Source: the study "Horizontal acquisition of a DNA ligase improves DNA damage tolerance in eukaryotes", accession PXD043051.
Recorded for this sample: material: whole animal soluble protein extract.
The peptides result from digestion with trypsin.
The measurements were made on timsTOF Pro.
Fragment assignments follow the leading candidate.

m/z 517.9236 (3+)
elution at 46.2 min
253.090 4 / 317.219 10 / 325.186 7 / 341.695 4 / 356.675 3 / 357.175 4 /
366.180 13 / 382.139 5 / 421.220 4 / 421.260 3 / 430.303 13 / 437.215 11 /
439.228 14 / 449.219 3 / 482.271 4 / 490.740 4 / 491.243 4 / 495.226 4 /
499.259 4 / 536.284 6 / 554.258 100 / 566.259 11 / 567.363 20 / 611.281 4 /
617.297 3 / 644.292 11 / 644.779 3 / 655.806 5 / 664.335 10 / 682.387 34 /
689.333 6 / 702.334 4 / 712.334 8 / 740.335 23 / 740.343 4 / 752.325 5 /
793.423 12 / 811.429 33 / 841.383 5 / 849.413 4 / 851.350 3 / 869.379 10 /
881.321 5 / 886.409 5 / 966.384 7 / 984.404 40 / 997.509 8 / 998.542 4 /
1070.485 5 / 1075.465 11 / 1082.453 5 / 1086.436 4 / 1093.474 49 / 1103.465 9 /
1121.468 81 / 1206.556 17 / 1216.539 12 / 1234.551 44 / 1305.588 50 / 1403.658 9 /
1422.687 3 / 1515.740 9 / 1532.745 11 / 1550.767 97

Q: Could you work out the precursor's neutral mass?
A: A neutral mass of 1550.749 Da follows from (m/z − 1.00728) × 3.

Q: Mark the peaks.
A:
682.387,y6
811.429,y7
567.363,y5
430.303,y4
793.423,y7-H2O
317.219,y3
997.509,y8
655.806,y11-NH3++
341.695,y6++
499.259,y8++
491.243,y8-NH3++ isotope
490.740,y8-NH3++
644.779,b11-H2O++
1422.687,y12-H2O

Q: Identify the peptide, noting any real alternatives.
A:
- (pyro)-QLTNDWEDHLAVK [0.99]

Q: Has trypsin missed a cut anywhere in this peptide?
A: Zero.

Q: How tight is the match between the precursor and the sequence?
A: Expected m/z 517.9195; deviation +8.0 ppm.

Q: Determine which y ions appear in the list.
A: y3, y4, y5, y6, y7 and y8.